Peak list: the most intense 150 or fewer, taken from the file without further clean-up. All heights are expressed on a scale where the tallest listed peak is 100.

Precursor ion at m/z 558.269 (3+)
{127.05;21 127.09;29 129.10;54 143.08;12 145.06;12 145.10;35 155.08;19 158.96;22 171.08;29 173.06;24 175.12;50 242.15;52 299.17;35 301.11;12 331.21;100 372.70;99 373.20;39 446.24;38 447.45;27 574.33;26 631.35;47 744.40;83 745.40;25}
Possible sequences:
1. GDAGP(ox)KGADGSP(ox)GKDGVR - 0.35
Neutral mass: 1671.785 Da
Explained peaks:
143.08,internal GP(ox)-28
145.06,a2
171.08,internal GP(ox)
173.06,b2
175.12,y1
242.15,internal P(ox)K
299.17,internal GP(ox)K
301.11,b4
331.21,y3
372.70,y7^2+
373.20,y7^2+ isotope
446.24,y4
574.33,y5
631.35,y6
744.40,y7
745.40,y7 isotope

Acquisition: Organism(s): Homo sapiens. The sample: material: Achilles tendon; extract: fascicle (laser capture). enzyme=trypsin. These spectra were measured on Q Exactive.